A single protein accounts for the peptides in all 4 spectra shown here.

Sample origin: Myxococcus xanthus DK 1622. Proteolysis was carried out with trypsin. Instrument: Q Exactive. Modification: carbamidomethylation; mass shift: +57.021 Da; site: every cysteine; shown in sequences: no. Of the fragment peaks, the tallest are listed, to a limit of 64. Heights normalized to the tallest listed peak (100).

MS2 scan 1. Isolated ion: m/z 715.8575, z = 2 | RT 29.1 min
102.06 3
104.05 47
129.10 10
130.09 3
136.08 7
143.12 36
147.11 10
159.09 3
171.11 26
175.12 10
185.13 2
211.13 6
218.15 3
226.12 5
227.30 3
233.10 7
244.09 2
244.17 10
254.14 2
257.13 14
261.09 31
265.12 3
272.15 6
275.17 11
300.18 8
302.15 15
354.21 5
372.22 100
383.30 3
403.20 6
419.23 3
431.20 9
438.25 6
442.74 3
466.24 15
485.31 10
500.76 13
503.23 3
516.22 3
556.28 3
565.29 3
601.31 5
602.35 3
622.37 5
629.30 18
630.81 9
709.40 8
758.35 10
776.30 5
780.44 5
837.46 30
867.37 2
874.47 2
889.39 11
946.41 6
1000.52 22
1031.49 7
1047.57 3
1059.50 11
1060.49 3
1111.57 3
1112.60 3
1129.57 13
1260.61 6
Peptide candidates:
1) GIMEYGASHIPGAK, 0.99
Peak assignments: 372.22 = y4; 104.05 = immonium M; 143.12 = a2; 261.09 = int(ME); 837.46 = y9; 171.11 = b2; 1000.52 = y10; 302.15 = b3; 1129.57 = y11; 500.76 = y10^2; 275.17 = y3; 1059.50 = b10; 129.10 = y1-18; 485.31 = y5; 147.11 = y1; 630.81 = y12^2; 431.20 = b4; 709.40 = y7; 233.10 = int(ME-28); 136.08 = immonium Y; 946.41 = b9; 1260.61 = y12; 403.20 = a4; 780.44 = y8; 226.12 = int(PGA); 354.21 = y4-18; 622.37 = y6; 1111.57 = y11-18; 419.23 = y9^2; 102.06 = immonium E; 218.15 = y2; 565.29 = y11^2; 556.28 = y11-18^2; 130.09 = y1-17

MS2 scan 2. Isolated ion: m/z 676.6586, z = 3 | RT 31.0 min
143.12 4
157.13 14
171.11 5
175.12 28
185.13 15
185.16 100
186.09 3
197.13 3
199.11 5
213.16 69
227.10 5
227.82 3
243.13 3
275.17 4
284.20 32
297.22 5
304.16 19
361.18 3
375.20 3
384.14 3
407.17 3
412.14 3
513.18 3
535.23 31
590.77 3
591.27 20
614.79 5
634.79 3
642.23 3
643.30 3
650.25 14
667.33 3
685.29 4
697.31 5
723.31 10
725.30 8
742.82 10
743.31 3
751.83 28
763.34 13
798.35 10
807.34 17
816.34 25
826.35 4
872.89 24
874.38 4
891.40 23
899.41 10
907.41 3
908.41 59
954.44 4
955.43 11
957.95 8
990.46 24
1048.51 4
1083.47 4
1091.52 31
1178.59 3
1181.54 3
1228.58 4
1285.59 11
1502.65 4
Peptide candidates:
1) LVALEGCGHTVQLDCAER, 0.99
Peak assignments: 185.16 = a2; 213.16 = b2; 908.41 = y16^2; 284.20 = b3; 1091.52 = y9; 535.23 = y4; 751.83 = y13^2; 175.12 = y1; 816.34 = y14^2; 872.89 = y15^2; 990.46 = y8; 891.40 = y7; 304.16 = y2; 807.34 = y14-18^2; 185.13 = int(AL); 650.25 = y5; 157.13 = int(AL-28); 763.34 = y6; 1285.59 = y11; 723.31 = y12^2; 899.41 = y16-18^2; 742.82 = y13-18^2; 957.95 = y17^2; 171.11 = int(VA); 614.79 = y10^2; 1502.65 = y13; 1228.58 = y10; 143.12 = int(VA-28); 874.38 = y7-17; 643.30 = y11^2; 743.31 = y13-17^2; 412.14 = int(GCGH); 375.20 = y3; 634.79 = y11-17^2; 243.13 = int(LE)

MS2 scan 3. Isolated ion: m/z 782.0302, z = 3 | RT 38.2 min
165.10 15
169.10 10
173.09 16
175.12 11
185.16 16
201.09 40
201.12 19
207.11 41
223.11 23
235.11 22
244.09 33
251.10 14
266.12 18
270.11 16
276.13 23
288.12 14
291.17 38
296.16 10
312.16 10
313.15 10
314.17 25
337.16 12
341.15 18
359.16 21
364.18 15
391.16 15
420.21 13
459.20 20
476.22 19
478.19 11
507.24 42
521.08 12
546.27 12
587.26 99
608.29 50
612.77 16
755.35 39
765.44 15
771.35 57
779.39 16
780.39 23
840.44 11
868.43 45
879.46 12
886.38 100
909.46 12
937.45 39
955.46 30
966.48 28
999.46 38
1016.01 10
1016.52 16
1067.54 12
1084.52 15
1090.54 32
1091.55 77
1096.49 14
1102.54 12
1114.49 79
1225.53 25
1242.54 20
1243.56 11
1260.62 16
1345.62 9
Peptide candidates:
1) SYAHQPALSFQDLDYTSEGSK, 0.99
Peak assignments: 886.38 = y8; 587.26 = b5; 1114.49 = y10; 771.35 = y7; 608.29 = y6; 868.43 = b8; 507.24 = y5; 207.11 = int(YA-28); 937.45 = b9-18; 755.35 = b7; 999.46 = y9; 291.17 = y3; 244.09 = int(QD); 955.46 = b9; 1225.53 = y11-17; 276.13 = int(FQ); 223.11 = a2; 235.11 = int(YA); 459.20 = b4; 1242.54 = y11; 201.12 = int(LS); 266.12 = int(HQ); 612.77 = y11-18^2; 391.16 = int(FQD); 1084.52 = b10-18; 251.10 = b2; 420.21 = y4; 1102.54 = b10; 337.16 = int(AHQ); 478.19 = int(SFQD); 840.44 = a8; 169.10 = int(PA); 1345.62 = b12

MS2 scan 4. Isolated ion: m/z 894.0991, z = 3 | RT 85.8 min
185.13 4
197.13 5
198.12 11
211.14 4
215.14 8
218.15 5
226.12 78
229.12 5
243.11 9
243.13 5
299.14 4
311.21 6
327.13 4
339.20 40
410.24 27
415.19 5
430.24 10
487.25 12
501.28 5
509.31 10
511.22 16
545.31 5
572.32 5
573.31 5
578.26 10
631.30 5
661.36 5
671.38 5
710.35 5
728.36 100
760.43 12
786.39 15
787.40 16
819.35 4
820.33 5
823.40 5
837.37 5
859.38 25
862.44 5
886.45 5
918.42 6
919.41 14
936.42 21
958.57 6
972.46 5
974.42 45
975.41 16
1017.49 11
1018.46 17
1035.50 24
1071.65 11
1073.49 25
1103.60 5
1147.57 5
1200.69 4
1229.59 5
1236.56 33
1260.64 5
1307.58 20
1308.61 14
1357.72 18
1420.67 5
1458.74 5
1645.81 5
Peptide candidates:
1) TANQYGMAVVPQIAYVDMPGSGPDAK, 0.99
Peak assignments: 728.36 = y8; 226.12 = int(PQ); 974.42 = y10; 339.20 = int(PQI); 1236.56 = y12; 410.24 = int(PQIA); 1073.49 = y11; 1035.50 = b10; 936.42 = b9; 1307.58 = y13; 1018.46 = b10-17; 511.22 = int(PGSGPD); 919.41 = b9-17; 487.25 = y5; 198.12 = int(PQ-28); 1017.49 = b10-18; 578.26 = b5; 430.24 = y4; 243.11 = int(NQ); 918.42 = b9-18; 1420.67 = y14; 415.19 = b4; 1645.81 = y16; 631.30 = y7; 218.15 = y2; 823.40 = y16^2; 820.33 = b8-17; 197.13 = int(VP); 837.37 = b8; 573.31 = int(PQIAY); 710.35 = y8-18; 819.35 = b8-18; 185.13 = int(IA)

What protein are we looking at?
Hydrolase, alpha/beta fold family (MXAN_0220, Q1DFS1).

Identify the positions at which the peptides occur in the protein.
SYAHQPALSFQDLDYTSEGSK (24-44), TANQYGMAVVPQIAYVDMPGSGPDAK (57-82), GIMEYGASHIPGAK (299-312), LVALEGCGHTVQLDCAER (313-330).

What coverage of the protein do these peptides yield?
20% of the sequence (79 out of 396 residues).